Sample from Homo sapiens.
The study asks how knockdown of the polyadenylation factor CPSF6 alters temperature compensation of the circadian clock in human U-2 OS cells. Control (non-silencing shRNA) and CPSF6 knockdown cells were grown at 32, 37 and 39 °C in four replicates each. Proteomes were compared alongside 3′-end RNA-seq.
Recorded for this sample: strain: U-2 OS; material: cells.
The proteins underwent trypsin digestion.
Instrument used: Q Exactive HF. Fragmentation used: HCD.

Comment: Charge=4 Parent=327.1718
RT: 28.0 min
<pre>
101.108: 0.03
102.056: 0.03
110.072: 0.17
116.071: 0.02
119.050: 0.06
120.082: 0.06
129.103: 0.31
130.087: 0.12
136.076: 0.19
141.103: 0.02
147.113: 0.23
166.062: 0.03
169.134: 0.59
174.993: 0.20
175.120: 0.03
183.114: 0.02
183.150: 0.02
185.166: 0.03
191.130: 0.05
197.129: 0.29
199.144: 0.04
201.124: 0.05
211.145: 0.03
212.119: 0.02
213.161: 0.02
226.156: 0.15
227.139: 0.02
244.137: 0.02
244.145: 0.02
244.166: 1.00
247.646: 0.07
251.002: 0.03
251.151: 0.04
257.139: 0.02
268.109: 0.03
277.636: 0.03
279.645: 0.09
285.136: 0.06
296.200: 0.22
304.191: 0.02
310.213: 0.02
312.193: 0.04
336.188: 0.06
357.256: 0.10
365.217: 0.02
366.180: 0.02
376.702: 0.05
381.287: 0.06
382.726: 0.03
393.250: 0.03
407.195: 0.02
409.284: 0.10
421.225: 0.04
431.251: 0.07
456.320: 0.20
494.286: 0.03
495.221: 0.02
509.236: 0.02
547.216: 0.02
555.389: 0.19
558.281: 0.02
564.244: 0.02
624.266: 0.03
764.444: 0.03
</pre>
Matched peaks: 175.120 y1; 421.225 y3; 558.281 y4; 279.645 y4++; 336.188 y5++; 407.195 b3; 494.286 y4-CH4SO; 247.646 y4-CH4SO++; 304.191 y5-CH4SO++; 101.108 a1; 102.056 imm E; 110.072 imm H; 136.076 imm Y
Top hit: KYDEVLHM(+15.99)VR
Certainty: 90%
Formula: C57H92N16O17S
Precursor error: +2.6 ppm
Backbone bonds with an ion: 5 of 9
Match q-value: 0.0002
Protein: Coatomer subunit alpha (COPA, P53621)
Residues: 607-616
Taxon: Homo sapiens
Precursor neutral mass: 1304.658 Da